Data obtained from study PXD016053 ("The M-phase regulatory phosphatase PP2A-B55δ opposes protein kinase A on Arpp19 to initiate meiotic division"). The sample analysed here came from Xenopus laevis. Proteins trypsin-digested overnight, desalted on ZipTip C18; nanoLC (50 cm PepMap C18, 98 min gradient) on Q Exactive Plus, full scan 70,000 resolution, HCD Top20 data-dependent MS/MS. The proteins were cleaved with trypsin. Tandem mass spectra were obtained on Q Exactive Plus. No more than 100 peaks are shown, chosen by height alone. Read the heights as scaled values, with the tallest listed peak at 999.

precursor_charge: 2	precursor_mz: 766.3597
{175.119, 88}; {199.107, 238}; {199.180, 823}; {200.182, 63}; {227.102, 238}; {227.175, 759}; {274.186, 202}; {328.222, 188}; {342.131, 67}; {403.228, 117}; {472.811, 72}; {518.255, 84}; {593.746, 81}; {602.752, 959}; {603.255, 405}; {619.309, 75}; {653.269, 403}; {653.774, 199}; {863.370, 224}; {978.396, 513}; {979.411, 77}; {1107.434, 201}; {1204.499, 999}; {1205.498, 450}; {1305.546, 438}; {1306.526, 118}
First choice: LITPEDDETDEVR
ID confidence: confident, 99%
Molecular formula: C63H102N16O28
Calculated mass: 1530.7049 Da
Precursor mass error: -0.1 ppm
Bond coverage: 10 of 12
Residues the ladder does not order: D7-E8
Annotated peaks:
m/z 175.119: y(1)
m/z 199.107: int. TP
m/z 199.180: a(2)
m/z 200.182: a(2) M+1
m/z 227.102: int. PE
m/z 227.175: b(2)
m/z 274.186: y(2)
m/z 328.222: b(3)
m/z 403.228: y(3)
m/z 518.255: y(4)
m/z 593.746: y(10)-H2O 2+
m/z 602.752: y(10) 2+
m/z 603.255: y(10) 2+ M+1
m/z 619.309: y(5)
m/z 653.269: y(11) 2+
m/z 653.774: y(11) 2+ M+1
m/z 863.370: y(7)
m/z 978.396: y(8)
m/z 1107.434: y(9)
m/z 1204.499: y(10)
m/z 1205.498: y(10) M+1
m/z 1305.546: y(11)